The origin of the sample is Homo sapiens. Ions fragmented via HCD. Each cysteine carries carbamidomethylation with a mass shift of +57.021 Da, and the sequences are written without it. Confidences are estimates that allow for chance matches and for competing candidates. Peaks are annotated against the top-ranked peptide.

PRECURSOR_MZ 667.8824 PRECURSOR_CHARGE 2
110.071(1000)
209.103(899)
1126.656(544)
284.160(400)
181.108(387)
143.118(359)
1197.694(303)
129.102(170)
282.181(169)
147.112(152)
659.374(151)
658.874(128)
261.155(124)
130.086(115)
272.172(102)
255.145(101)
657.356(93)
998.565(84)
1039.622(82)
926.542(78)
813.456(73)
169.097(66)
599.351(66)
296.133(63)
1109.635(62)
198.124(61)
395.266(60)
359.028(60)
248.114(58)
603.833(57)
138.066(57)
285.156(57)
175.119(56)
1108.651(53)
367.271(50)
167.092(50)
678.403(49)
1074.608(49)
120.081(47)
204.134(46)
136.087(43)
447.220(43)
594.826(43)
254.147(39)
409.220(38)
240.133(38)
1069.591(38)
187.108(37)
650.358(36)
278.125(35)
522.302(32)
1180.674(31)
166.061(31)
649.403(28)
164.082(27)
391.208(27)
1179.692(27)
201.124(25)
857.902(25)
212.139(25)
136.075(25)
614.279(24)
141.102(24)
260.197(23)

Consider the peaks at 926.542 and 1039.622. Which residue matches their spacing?
That is a gap of 113.080, so it matches leucine or isoleucine (L/I) (residue mass 113.084).

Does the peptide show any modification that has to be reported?
Negative.

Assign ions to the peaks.
147.112  y1
204.134  y2
261.155  y3
447.220  y5
657.356  y7
813.456  y8
926.542  y9
1039.622  y10
1126.656  y11
1197.694  y12
599.351  y12++
209.103  b2
296.133  b3
409.220  b4
522.302  b5
678.403  b6
1074.608  b10
594.826  b12++
129.102  y1-H2O
130.086  y1-NH3
187.108  y2-NH3
1108.651  y11-H2O
1109.635  y11-NH3
1179.692  y12-H2O
1180.674  y12-NH3
278.125  b3-H2O
391.208  b4-H2O
181.108  a2
658.874  precursor-H2O++
201.124  internal SL
110.071  immonium H
659.374  precursor-H2O++ iso1

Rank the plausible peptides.
HASLIRPLGEGGK
Confidence: near certain, 99%

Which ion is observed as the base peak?
The ion immonium H gives the peak at m/z 110.071; it corresponds to the immonium ion of histidine.

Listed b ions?
b2, b3, b4, b5, b6, b10 and b12.